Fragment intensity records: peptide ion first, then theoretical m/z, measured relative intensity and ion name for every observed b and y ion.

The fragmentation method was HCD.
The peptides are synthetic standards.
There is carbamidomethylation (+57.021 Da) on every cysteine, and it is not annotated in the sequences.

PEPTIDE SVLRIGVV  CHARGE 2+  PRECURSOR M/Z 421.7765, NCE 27
118.0863: 25% (y1); 187.1077: 23% (b2); 217.1547: 5% (y2); 313.7029: 3% (b6^2); 456.2929: 6% (b4); 543.3613: 10% (y5);
569.3770: 2% (b5); 626.3984: 22% (b6); 656.4454: 100% (y6); 725.4669: 33% (b7); 755.5138: 2% (y7)

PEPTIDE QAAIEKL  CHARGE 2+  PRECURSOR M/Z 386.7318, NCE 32
132.1019: 60% (y1); 200.1030: 14% (b2); 251.6654: 7% (y4^2); 260.1969: 100% (y2); 271.1401: 10% (b3); 321.1845: 34% (b6^2);
389.2395: 66% (y3); 502.3235: 33% (y4); 513.2667: 3% (b5); 573.3607: 29% (y5); 641.3617: 17% (b6); 644.3978: 5% (y6)

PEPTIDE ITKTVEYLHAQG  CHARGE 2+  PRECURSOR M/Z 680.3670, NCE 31
204.0979: 13% (y2); 215.1390: 32% (b2); 275.1350: 11% (y3); 343.2340: 17% (b3); 412.1939: 61% (y4); 444.2816: 17% (b4);
509.2536: 9% (y9^2); 525.2780: 17% (y5); 543.3031: 13% (b9^2); 573.3011: 68% (y10^2); 578.8217: 14% (b10^2); 623.8250: 34% (y11^2);
642.8510: 12% (b11^2); 688.3413: 23% (y6); 817.3839: 41% (y7); 916.4523: 48% (y8); 948.5400: 17% (b8); 1017.5000: 100% (y9);
1085.5990: 8% (b9); 1145.5950: 26% (y10); 1156.6361: 8% (b10); 1246.6426: 8% (y11)

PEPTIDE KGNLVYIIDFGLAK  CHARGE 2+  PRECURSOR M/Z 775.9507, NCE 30
147.1128: 8% (y1); 218.1499: 9% (y2); 300.1666: 11% (b3); 331.2340: 4% (y3); 388.2554: 10% (y4); 413.2507: 45% (b4);
512.3191: 44% (b5); 535.3239: 24% (y5); 650.3508: 20% (y6); 675.3824: 20% (b6); 763.4349: 27% (y7); 788.4665: 16% (b7);
876.5189: 34% (y8); 901.5505: 4% (b8); 1016.5775: 6% (b9); 1039.5823: 100% (y9); 1138.6506: 49% (y10); 1220.6674: 6% (b11);
1251.7347: 21% (y11)

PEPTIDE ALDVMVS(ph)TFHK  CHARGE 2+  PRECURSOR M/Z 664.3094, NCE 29
147.1128: 11% (y1); 185.1284: 38% (b2); 284.1717: 13% (y2); 300.1554: 100% (b3); 399.2238: 21% (b4); 431.2401: 5% (y3);
465.2012: 6% (y7^2); 514.7354: 7% (y8^2); 530.2643: 8% (b5); 532.2878: 8% (y4); 572.2488: 7% (y9^2); 628.7909: 3% (y10^2);
699.2862: 21% (y5); 798.3546: 8% (y6); 929.3951: 31% (y7); 1028.4635: 13% (y8); 1143.4905: 21% (y9)

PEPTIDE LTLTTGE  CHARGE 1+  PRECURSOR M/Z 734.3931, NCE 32
148.0604: 17% (y1); 205.0819: 42% (y2); 215.1390: 100% (b2); 306.1296: 48% (y3); 407.1772: 38% (y4); 429.2708: 36% (b4);
520.2613: 14% (y5); 530.3184: 8% (b5)

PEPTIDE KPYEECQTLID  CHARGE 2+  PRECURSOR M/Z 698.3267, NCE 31
134.0448: 2% (y1); 226.1550: 9% (b2); 247.1288: 72% (y2); 360.2129: 4% (y3); 389.2183: 6% (b3); 404.1707: 3% (b6^2);
468.2000: 7% (b7^2); 518.2609: 8% (b4); 518.7239: 50% (b8^2); 575.2659: 10% (b9^2); 647.3035: 14% (b5); 935.3928: 23% (b7);
1036.4404: 64% (b8); 1149.5245: 100% (b9)

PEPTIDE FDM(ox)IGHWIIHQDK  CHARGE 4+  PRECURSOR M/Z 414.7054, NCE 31
147.1128: 37% (y1); 262.1397: 20% (y2); 263.1026: 18% (b2); 264.1323: 22% (y4^2); 320.6743: 14% (y5^2); 359.5261: 8% (y8^3);
377.2163: 8% (y6^2); 378.5332: 11% (y9^3); 390.1983: 35% (y3); 410.1380: 7% (b3); 416.2279: 10% (y10^3); 452.1945: 2% (b7^2);
465.2397: 6% (y11^3); 470.2560: 16% (y7^2); 503.5820: 14% (y12^3); 503.9030: 13% (b12^3); 527.2573: 100% (y4); 538.7855: 42% (y8^2);
567.2961: 79% (y9^2); 623.8382: 57% (y10^2); 640.3413: 86% (y5); 697.3559: 2% (y11^2); 717.3025: 3% (b6); 753.4254: 41% (y6);
903.3818: 2% (b7); 939.5047: 46% (y7)